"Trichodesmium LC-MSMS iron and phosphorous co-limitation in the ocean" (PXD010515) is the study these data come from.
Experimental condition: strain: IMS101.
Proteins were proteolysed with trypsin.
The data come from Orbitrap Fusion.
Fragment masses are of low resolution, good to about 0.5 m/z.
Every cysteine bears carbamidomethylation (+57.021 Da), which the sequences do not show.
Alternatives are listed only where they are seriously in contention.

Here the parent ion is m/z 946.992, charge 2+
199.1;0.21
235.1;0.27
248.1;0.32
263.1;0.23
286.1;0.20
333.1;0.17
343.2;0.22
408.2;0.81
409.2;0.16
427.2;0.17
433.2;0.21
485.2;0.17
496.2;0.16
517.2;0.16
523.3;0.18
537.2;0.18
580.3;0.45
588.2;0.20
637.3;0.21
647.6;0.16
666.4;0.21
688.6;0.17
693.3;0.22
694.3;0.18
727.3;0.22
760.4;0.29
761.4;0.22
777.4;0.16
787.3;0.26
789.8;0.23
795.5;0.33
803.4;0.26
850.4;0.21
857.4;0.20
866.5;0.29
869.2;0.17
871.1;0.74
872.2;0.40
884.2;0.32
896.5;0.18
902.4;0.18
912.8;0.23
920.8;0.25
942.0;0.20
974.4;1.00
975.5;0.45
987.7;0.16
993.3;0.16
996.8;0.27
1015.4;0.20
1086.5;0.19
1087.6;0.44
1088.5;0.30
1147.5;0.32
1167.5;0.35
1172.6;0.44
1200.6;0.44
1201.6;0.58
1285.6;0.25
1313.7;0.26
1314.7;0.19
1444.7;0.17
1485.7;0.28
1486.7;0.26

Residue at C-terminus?
Lysine (K)

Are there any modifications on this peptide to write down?
No, there is none to report.

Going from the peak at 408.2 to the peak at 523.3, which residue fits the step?
It works out to 115.1, which fits aspartate (D) (residue mass 115.0).

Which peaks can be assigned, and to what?
- y2, 248.1
- y3, 408.2
- y3 13C, 409.2
- b3, 433.2
- y4, 523.3
- y5, 580.3
- y6, 693.3
- b6, 760.4
- y8-NH3, 902.4
- b8, 974.4
- b8 13C, 975.5
- b9, 1087.6
- b9 13C, 1088.5
- b10, 1200.6
- b11, 1313.7
- b11 13C, 1314.7
- b13, 1485.7
- b13 13C, 1486.7

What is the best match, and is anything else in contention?
YLRPTEVDLLIGDCTK
P(correct): 99%